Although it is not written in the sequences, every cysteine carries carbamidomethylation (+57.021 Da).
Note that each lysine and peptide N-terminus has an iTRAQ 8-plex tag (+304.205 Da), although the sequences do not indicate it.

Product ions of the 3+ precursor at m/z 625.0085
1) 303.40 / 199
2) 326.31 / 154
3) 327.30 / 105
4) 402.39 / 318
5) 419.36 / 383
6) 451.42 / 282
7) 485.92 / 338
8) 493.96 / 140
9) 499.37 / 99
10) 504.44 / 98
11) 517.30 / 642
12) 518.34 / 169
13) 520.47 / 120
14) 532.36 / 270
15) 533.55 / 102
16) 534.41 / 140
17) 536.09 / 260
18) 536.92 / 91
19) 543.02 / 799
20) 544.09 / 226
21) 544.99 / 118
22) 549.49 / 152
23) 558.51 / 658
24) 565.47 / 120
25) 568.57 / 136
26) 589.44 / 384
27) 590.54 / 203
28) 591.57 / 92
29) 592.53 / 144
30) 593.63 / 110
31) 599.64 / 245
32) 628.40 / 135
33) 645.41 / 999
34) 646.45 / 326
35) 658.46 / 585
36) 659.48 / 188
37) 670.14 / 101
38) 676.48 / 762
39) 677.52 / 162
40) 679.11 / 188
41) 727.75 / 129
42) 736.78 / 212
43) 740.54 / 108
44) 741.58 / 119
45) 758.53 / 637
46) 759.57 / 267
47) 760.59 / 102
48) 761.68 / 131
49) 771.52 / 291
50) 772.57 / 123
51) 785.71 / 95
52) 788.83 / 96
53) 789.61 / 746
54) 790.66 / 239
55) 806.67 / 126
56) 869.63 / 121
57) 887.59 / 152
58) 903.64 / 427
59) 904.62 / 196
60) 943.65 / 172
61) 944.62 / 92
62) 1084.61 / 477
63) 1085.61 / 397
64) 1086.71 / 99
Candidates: {"NLGSINT[-18.0106]ELQDVQR": "85%", "NLGSINTE[-18.0106]LQDVQR": "5%"}
The doubt is over which residue is modified.
PTMs: dehydration on T7; Formula: C72[13C]7H133N24[15N]O27; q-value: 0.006; Protein: Vesicle-trafficking protein SEC22b (Sec22b, Q4KM74); Position in protein: 134-147
Peak assignments, assuming the first:
303.40  y2
402.39  y3
419.36  b1
485.92  y8++
493.96  b7++
499.37  y4-H2O
504.44  a2
517.30  y4
518.34  y4 13C
532.36  b2
533.55  b2 13C
543.02  y9++
549.49  b8-H2O++
558.51  b8++
589.44  b3
599.64  y10++
628.40  y5-NH3
645.41  y5
646.45  y5 13C
658.46  b4-H2O
670.14  b10-H2O++
676.48  b4
677.52  b4 13C
679.11  b10++
758.53  y6
759.57  y6 13C
771.52  b5-H2O
789.61  b5
790.66  b5 13C
887.59  y7
903.64  b6
904.62  b6 13C
1084.61  y9
1085.61  y9 13C

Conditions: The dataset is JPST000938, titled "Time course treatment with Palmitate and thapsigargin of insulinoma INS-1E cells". Derived from Rattus rattus. Sample details: material: INS-1E insulinoma cells; strain: INS-1E. Peptides were produced with trypsin as the protease. Fragment spectra were generated by CID and measured on LTQ Orbitrap Velos. Fragments were measured at unit resolution, so match them within 0.5 m/z.